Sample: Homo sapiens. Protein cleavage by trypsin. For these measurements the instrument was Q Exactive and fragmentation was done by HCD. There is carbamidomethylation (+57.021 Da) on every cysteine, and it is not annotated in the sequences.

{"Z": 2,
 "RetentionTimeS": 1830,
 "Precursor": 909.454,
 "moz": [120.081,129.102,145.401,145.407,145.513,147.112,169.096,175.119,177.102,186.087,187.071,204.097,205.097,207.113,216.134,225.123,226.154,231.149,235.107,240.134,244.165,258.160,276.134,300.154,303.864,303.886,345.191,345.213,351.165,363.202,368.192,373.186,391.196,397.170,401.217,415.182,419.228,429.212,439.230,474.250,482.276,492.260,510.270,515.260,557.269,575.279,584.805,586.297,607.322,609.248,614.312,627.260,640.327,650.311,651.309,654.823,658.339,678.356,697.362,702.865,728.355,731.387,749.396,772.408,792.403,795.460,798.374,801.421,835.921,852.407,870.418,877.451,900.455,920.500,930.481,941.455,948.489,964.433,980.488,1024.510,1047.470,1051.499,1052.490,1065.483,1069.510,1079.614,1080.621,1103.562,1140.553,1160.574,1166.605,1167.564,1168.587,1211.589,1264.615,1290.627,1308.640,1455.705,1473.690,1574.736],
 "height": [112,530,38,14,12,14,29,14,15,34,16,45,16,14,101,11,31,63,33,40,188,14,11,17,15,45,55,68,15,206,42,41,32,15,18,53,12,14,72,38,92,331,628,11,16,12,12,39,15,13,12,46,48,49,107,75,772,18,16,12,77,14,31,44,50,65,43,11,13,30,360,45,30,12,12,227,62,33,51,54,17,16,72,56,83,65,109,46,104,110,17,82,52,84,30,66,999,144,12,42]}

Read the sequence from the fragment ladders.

The neutral mass of the precursor (m/z 909.454, 2+) is 1816.893 Da.

y series, read from the C-terminus, starting from water plus a proton (19.018):
y1 147.112: +128.094 = K
y2 244.165: +97.053 = P
y3 345.213: +101.048 = T
y4 474.250: +129.037 = E
y6 658.339: +184.089 = maybe P + S; order not shown
y8 870.418: +212.079 = maybe D + P; order not shown
y9 941.455: +71.037 = A
y10 1069.510: +128.055 = Q
y11 1140.553: +71.043 = A
y12 1211.589: +71.036 = A
y13 1308.640: +97.051 = P
y14 1455.705: +147.065 = F
Difference between MH+ and the last y ion: 362.20 = a gap, left open

b ions: N-terminus first, starting mass one proton (1.007):
b2 235.107: +234.100 = maybe A + Y, or F + S, or H + P; order not shown
b3 363.202: +128.095 = K
b4 510.270: +147.068 = F
b5 607.322: +97.052 = P
b6 678.356: +71.034 = A
b7 749.396: +71.040 = A
b8 877.451: +128.055 = Q
b9 948.489: +71.038 = A
b11 1160.574: +212.085 = maybe D + P; order not shown
b? 1473.690: +313.116 = a gap, left open
b? 1574.736: +101.046 = T
From the final b ion to the whole peptide (MH+ minus water): 225.15 = maybe K + P; order not shown

Result: <234.100>KFPAAQA<212.085><184.089>ETPK, incomplete where a mass is shown.

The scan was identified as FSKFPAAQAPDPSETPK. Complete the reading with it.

FS weighs 234.100, for the gap of 234.100.
PD weighs 212.080, for the gap of 212.085.
PS weighs 184.085, for the gap of 184.089.
Calculated mass 1816.900 Da; observed 1816.893 Da.

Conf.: 0.99
Fragment ions: {"y1+": 147.112, "y2+": 244.165, "y3+": 345.213, "y4+": 474.250, "y6+": 658.339, "y8+": 870.418, "y9+": 941.455, "y10+": 1069.510, "y11+": 1140.553, "y12+": 1211.589, "y13+": 1308.640, "y13++": 654.823, "y14+": 1455.705, "y14++": 728.355, "y15++": 792.403, "y16++": 835.921, "b2+": 235.107, "b3+": 363.202, "b4+": 510.270, "b5+": 607.322, "b6+": 678.356, "b7+": 749.396, "b8+": 877.451, "b8++": 439.230, "b9+": 948.489, "b11+": 1160.574, "b14+": 1473.690, "b15+": 1574.736, "y1-H2O+": 129.102, "y2-H2O+": 226.154, "y6-H2O+": 640.327, "y8-H2O+": 852.407, "y10-H2O+": 1051.499, "y10-NH3+": 1052.490, "y13-H2O+": 1290.627, "b3-H2O+": 345.191, "b4-H2O+": 492.260, "b7-H2O+": 731.387, "b9-H2O+": 930.481, "a2+": 207.113, "a4+": 482.276, "a9+": 920.500, "prec-H2O++": 900.455, "internal-PA": 169.096, "internal-SK": 216.134, "internal-PAA": 240.134, "internal-PAAQ": 368.192, "internal-PDPS": 397.170, "internal-PSET": 415.182, "internal-PDPSET": 627.260, "imm. F": 120.081}